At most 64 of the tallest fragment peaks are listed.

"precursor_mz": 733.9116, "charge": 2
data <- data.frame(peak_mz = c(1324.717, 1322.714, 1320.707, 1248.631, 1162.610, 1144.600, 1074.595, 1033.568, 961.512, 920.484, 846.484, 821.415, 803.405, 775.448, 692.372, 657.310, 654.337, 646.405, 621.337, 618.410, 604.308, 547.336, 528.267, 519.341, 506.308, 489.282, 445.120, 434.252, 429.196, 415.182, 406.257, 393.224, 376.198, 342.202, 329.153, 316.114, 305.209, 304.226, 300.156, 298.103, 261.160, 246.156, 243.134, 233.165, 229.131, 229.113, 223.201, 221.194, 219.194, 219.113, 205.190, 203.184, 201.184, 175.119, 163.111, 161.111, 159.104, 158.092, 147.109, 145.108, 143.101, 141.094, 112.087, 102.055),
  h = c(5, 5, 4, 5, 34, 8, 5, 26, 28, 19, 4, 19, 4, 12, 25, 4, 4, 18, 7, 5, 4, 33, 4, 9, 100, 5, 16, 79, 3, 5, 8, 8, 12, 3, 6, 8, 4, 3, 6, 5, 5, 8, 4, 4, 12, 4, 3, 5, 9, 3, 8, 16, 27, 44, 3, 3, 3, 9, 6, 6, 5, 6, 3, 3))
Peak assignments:
  102.055 immonium E
  112.087 immonium R-NH3
  158.092 y1-NH3
  175.119 y1
  219.113 int FA
  229.131 y2-NH3
  233.165 int LF-CO
  246.156 y2
  261.160 int LF
  298.103 int EAD-H2O
  300.156 int VEA
  305.209 tag ion
  316.114 int EAD
  342.202 int LVE
  376.198 y3-NH3
  393.224 y3
  406.257 a1
  415.182 int VEAD
  429.196 int EADL
  434.252 b1
  489.282 y4-NH3
  506.308 y4
  519.341 a2
  547.336 b2
  604.308 y5-NH3
  618.410 a3
  621.337 y5
  646.405 b3
  692.372 y6
  775.448 b4
  803.405 y7-H2O
  821.415 y7
  846.484 b5
  920.484 y8
  961.512 b6
  1033.568 y9
  1074.595 b7
Best hit: [+304.2054]-ELVEADLFAR (confidence 99%)
Theoretical neutral mass: 1465.8083 Da
Precursor error: +0.2 ppm
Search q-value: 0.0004
Measured neutral mass: 1465.809 Da

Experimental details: Source species: Rattus rattus. The sample: material: INS-1E insulinoma cells; strain: INS-1E. Enzyme: trypsin. Acquisition details: instrument LTQ Orbitrap Velos, fragmentation HCD.